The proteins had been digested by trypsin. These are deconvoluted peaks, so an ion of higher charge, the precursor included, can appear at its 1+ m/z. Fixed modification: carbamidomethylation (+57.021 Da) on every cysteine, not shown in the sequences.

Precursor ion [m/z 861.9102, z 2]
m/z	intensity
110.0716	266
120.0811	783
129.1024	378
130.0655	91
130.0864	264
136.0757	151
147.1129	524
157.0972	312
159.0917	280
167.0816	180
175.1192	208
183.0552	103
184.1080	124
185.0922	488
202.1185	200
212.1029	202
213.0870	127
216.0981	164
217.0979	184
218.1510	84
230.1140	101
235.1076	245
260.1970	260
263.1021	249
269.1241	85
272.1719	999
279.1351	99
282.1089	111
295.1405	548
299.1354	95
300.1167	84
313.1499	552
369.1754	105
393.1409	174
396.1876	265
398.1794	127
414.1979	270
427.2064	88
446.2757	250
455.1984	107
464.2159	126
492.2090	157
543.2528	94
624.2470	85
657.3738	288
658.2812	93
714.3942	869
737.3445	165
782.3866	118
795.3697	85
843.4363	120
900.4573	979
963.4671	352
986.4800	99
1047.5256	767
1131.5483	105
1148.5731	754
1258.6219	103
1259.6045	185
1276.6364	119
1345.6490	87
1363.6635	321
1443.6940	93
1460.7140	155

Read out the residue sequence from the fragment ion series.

The uncharged mass of the precursor at m/z 861.9102 (2+) is 1721.806 Da.

Beginning at water plus a proton (19.018), read the y ions from the C-terminus:
y1 147.1129: +128.0951 = K
y2 260.1970: +113.0841 = L/I
y3 446.2757: +186.0787 = W
y5 657.3738: +211.0981 = a gap, perhaps N + P
y6 714.3942: +57.0204 = G
y7 843.4363: +129.0421 = E
y8 900.4573: +57.0210 = G
y9 1047.5256: +147.0683 = F
y10 1148.5731: +101.0475 = T
y11 1276.6364: +128.0633 = Q
y12 1363.6635: +87.0271 = S
y13 1460.7140: +97.0505 = P
Subtract the last y ion from the whole peptide (MH+): 262.10 = a gap, perhaps D + F, or M + M

Putting the steps together: [gap 262.10]PSQTFGEG[gap 211.0981]WLK. This is not a full sequence. Mass does not tell L from I, so L stands for either.

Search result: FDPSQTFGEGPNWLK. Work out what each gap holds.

262.10 Da is FD, whose residues add up to 262.095.
211.0981 Da is PN, whose residues add up to 211.096.
Its calculated mass is 1721.805 Da, and the precursor gives 1721.806.

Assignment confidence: confident, 99%
What each peak is: 120.0811: imm F, 129.1024: y1-H2O+, 130.0864: y1-NH3+, 147.1129: y1+, 157.0972: int PS-CO, 159.0917: imm W, 167.0816: int PS-H2O, 184.1080: int PN-CO, 185.0922: int PS, 202.1185: int QT-CO, 212.1029: int PN, 213.0870: int DP, 216.0981: int SQ, 230.1140: int QT, 235.1076: a2+, 260.1970: y2+, 263.1021: b2+, 269.1241: int GPN, 282.1089: int DPS-H2O, 295.1405: int PSQ-H2O, 300.1167: int DPS, 313.1499: int PSQ, 398.1794: int PNW, 414.1979: int PSQT, 446.2757: y3+, 464.2159: int SQTF, 657.3738: y5+, 658.2812: b6-H2O+, 714.3942: y6+, 843.4363: y7+, 900.4573: y8+, 1047.5256: y9+, 1131.5483: y10-NH3+, 1148.5731: y10+, 1258.6219: y11-H2O+, 1259.6045: y11-NH3+, 1276.6364: y11+, 1345.6490: y12-H2O+, 1363.6635: y12+, 1443.6940: y13-NH3+, 1460.7140: y13+